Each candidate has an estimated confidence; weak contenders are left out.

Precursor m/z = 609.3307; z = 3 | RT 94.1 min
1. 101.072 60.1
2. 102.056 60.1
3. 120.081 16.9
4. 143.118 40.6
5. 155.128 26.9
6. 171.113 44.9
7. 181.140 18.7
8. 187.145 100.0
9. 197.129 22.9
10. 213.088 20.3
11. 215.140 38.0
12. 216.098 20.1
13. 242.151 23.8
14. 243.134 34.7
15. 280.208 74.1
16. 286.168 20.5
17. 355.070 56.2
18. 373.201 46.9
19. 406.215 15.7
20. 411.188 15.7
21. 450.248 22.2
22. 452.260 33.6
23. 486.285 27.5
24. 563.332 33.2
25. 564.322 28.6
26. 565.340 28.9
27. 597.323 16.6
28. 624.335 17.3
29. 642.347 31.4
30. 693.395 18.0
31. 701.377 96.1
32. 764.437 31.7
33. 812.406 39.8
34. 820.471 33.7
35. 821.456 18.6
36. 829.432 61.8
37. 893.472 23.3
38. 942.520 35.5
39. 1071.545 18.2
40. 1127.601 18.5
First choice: TLQGLEIELQSQLSMK[Label:13C(6)15N(2)] - medium; or TIQGLEIELQSQLSMK[Label:13C(6)15N(2)] - very low
Leucine and isoleucine cannot be told apart here.
Observed mass: 1824.970 Da
Labelled peaks (best match): 101.072 imm(Q) | 102.056 imm(E) | 143.118 internal-GL-CO | 155.128 y1 | 171.113 internal-GL | 187.145 a2 | 197.129 b2-H2O | 215.140 b2 | 216.098 internal-QS | 242.151 internal-LQ | 243.134 internal-LE | 286.168 y2 | 373.201 y3 | 406.215 y7-H2O(2+) | 486.285 y4 | 597.323 y5-NH3 | 624.335 b6-H2O | 642.347 b6 | 701.377 y6 | 812.406 y7-NH3 | 829.432 y7 | 942.520 y8

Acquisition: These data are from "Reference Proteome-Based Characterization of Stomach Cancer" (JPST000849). This sample is of Homo sapiens origin. Quantitative proteomic characterization of stomach (gastric) cancer cell lines using a SILAC-labelled reference proteome as an internal standard. Several gastric cancer cell lines (SNU-1, SNU-5, SNU-16, MKN-45, MKN-74) were analysed with replicates and peptide fractionation. Sample details: strain: SNU-16; material: cells; health: stomach cancer; fraction: fraction 6. enzyme=trypsin. Spectra from Q Exactive, fragmentation method HCD.